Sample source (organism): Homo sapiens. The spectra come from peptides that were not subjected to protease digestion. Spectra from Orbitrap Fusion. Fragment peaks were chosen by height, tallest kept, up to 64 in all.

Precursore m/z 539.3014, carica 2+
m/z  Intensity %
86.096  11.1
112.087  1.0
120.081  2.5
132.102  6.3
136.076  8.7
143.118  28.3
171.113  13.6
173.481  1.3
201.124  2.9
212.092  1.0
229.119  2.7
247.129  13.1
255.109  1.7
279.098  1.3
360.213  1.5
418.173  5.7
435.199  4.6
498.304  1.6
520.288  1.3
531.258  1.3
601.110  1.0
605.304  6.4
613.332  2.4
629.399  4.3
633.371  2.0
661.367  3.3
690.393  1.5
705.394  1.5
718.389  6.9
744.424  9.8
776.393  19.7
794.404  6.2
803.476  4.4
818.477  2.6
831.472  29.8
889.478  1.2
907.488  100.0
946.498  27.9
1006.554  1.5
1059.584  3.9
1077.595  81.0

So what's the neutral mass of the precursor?
1076.588 Da [(m/z − 1.00728) × 2].

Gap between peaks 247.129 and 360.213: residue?
Spacing 113.084 -> leucine or isoleucine (L/I), residue mass 113.084.

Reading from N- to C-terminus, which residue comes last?
It is leucine or isoleucine (L/I).

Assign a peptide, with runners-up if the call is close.
AVYDRILDL
Reliability: almost certain
Other possibilities: nothing close

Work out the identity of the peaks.
907.49 y7+ | 1077.60 parent+ | 831.47 b7+ | 143.12 a2+ | 946.50 b8+ | 171.11 b2+ | 247.13 y2+ | 86.10 imm(L/I) | 744.42 y6+ | 136.08 imm(Y) | 718.39 b6+ | 605.30 b5+ | 132.10 y1+ | 435.20 internal-YDR | 803.48 a7+ | 629.40 y5+ | 229.12 y2-H2O+ | 498.30 internal-DRIL | 690.39 a6+ | 1006.55 y8+ | 360.21 y3+ | 279.10 internal-YD | 889.48 y7-H2O+ | 112.09 imm(R-NH3)